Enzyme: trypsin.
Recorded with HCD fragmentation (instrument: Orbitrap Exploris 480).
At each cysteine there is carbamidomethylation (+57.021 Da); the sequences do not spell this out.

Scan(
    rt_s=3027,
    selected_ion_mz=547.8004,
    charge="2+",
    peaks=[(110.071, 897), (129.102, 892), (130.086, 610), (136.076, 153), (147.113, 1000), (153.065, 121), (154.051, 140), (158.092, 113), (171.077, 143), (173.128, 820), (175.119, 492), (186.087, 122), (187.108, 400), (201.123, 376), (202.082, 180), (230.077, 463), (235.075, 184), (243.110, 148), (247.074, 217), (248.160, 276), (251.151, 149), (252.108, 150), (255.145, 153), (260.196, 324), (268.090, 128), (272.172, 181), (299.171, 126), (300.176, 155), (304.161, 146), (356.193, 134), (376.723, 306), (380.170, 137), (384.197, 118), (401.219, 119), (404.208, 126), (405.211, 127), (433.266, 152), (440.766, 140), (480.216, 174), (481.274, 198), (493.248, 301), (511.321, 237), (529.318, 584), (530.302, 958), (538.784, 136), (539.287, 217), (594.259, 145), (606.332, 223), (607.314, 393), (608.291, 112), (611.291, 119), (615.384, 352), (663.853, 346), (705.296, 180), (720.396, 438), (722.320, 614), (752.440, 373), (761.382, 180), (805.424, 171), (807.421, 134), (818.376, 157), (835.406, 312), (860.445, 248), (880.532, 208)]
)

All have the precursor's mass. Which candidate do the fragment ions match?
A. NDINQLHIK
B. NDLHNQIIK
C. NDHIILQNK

(B)

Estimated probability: 99%
Peak assignments:
m/z 147.11: y1
m/z 110.07: immonium H
m/z 129.10: y1-18
m/z 722.32: b6
m/z 130.09: y1-17
m/z 230.08: b2
m/z 752.44: y6
m/z 615.38: y5
m/z 260.20: y2
m/z 835.41: b7
m/z 376.72: y6^2+
m/z 493.25: int LHNQ
m/z 539.29: prec-17^2+
m/z 202.08: a2
m/z 705.30: b6-17
m/z 480.22: b4
m/z 818.38: b7-17
m/z 433.27: y7^2+
m/z 594.26: b5
m/z 380.17: int HNQ
m/z 356.19: int NQI